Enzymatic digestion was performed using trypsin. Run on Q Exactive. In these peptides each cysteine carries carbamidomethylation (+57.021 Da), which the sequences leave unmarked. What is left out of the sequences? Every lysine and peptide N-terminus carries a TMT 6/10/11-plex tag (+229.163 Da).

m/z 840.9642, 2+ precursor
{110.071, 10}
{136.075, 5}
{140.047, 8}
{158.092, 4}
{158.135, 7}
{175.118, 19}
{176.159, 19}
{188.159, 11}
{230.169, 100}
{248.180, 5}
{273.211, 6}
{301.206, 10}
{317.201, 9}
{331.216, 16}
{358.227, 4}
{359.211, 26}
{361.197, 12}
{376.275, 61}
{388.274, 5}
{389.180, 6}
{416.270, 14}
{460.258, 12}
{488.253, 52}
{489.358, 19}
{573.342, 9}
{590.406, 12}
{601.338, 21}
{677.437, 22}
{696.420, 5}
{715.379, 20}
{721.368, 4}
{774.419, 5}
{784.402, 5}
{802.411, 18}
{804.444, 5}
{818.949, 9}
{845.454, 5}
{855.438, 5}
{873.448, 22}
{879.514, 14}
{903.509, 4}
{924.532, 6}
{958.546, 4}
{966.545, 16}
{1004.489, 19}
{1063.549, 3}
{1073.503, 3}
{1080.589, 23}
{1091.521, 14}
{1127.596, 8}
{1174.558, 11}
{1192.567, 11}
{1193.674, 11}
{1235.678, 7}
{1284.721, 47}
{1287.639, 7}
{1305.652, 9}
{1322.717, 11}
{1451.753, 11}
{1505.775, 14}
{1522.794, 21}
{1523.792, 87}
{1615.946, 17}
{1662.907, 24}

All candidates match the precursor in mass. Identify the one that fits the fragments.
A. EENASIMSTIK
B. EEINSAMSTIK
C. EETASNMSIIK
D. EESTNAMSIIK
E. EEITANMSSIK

Option B. Counting the matched b and y ions gives 13 for A, 19 for B, 8 for C, 8 for D and 10 for E.

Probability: 99%
Fragment assignments:
230.169,cleaved tag
376.275,y1
488.253,b2
359.211,b1
1080.589,y8
873.448,b6
677.437,y4
601.338,b3
715.379,b4
1004.489,b7
489.358,y2
802.411,b5
331.216,a1
966.545,y7
1091.521,b8
879.514,y6
590.406,y3
460.258,a2
1174.558,b9-H2O
1322.717,y10
1192.567,b9
1193.674,y9
573.342,a3
1305.652,b10
1287.639,b10-H2O
774.419,a5
845.454,a6
855.438,b6-H2O
784.402,b5-H2O
1073.503,b8-H2O